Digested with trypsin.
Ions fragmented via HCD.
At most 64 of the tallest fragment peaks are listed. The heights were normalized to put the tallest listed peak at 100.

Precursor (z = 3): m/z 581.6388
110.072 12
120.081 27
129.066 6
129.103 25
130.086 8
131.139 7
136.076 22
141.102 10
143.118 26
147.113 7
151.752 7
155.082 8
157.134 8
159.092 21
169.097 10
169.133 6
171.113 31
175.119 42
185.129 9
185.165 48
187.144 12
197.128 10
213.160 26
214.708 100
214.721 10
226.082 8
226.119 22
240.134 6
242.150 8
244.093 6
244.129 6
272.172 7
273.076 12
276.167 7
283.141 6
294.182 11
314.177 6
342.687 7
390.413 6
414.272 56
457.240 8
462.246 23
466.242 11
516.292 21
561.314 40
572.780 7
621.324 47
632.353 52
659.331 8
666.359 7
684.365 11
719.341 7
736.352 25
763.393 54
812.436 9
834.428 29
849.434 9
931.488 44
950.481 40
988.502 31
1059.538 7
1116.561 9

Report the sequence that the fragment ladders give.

Given a precursor m/z of 581.6388 and a charge of 3+, the neutral mass equals 1741.895 Da.

y series from the C-terminal end, starting value H2O + H+ (19.018):
y1 175.119: +156.101 = R
y2 276.167: +101.048 = T
y3 462.246: +186.079 = W
y4 561.314: +99.068 = V
y5 632.353: +71.039 = A
y6 763.393: +131.040 = M
y7 834.428: +71.035 = A
y8 931.488: +97.060 = P
y9 988.502: +57.014 = G
y10 1059.538: +71.036 = A
y11 1116.561: +57.023 = G
From the last y ion to the intact peptide (MH+): 626.34 = an unread stretch

b ladder, read from the N-terminal end, beginning with a proton (1.007):
b2 171.113: +170.106 = a gap, perhaps A + V, or G + L/I
b3 242.150: +71.037 = A
b? 684.365: +442.215 = an unread stretch

From b 242.150, y 1116.561 and the neutral mass: 385.20 = an unread stretch

Together the steps give <gap 170.106>A<gap 385.20>GAGPAMAVWTR, with each open stretch written as its mass.

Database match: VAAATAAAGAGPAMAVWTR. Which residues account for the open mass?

170.106: VA, 170.106 by calculation
385.20: ATAAA, 385.196 by calculation
The whole peptide comes to 1741.893 Da, against 1741.895 measured.

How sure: 0.99
Assignments:
143.118 → a2
159.092 → immonium W
171.113 → b2
175.119 → y1
226.119 → internal AGP
242.150 → b3
244.129 → internal AAT
276.167 → y2
283.141 → internal GAGP
457.240 → y8-H2O(2+)
462.246 → y3
466.242 → y8(2+)
561.314 → y4
632.353 → y5
666.359 → b9-H2O
684.365 → b9
763.393 → y6
834.428 → y7
931.488 → y8
988.502 → y9
1059.538 → y10
1116.561 → y11